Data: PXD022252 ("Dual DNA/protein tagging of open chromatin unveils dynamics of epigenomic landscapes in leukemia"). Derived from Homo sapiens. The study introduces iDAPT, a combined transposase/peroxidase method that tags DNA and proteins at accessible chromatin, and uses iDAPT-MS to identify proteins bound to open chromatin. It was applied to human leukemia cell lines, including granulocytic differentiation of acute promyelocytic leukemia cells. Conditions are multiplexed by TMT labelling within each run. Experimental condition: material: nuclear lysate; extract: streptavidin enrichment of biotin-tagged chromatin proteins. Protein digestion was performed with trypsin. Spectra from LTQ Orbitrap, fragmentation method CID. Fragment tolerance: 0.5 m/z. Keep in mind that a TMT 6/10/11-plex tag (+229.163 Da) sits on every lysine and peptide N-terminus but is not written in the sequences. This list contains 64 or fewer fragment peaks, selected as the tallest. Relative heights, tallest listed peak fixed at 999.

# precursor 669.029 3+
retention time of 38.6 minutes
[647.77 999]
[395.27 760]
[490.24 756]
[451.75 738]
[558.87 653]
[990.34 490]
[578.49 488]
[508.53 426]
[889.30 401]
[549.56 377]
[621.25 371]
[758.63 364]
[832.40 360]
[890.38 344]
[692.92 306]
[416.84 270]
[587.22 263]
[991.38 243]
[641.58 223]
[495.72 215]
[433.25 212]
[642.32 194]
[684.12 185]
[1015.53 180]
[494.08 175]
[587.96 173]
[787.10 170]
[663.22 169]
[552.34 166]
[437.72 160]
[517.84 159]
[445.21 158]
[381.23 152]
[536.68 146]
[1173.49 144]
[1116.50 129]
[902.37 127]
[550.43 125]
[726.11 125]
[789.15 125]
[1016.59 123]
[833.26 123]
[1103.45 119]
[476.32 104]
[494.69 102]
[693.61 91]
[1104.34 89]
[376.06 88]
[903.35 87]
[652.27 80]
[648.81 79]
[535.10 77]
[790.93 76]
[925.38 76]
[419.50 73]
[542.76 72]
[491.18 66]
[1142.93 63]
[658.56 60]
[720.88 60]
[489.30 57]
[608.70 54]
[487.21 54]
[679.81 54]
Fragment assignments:
  376.06 y1
  395.27 b4++
  416.84 y6++
  433.25 y2
  445.21 y7++
  451.75 b5++
  490.24 y3
  491.18 y3 isotope
  495.72 y8++
  508.53 b6++
  552.34 y9++
  558.87 b7++
  587.22 b8++
  608.70 y10++
  621.25 y4
  652.27 b3
  663.22 p-H2O+++
  692.92 b10++
  758.63 b11++
  787.10 b12++
  832.40 y6
  833.26 y6 isotope
  889.30 y7
  902.37 b5
  903.35 b5 isotope
  990.34 y8
  991.38 y8 isotope
  1015.53 b6
  1016.59 b6 isotope
  1103.45 y9
  1104.34 y9 isotope
  1116.50 b7
  1173.49 b8
Suggested sequence: QM(+15.99)FHIITGPNMGGK (confidence 0.98)
Modified residues: oxidation on M2
Molecular formula: C83[13C]8H147N21[15N]2O23S2
Calculated mass: 2004.0691 Da
Intensity explained: 63%
Bonds covered: 10 of 13
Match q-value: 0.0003
Residues whose order the peaks leave open: Q1-F3, P9-N10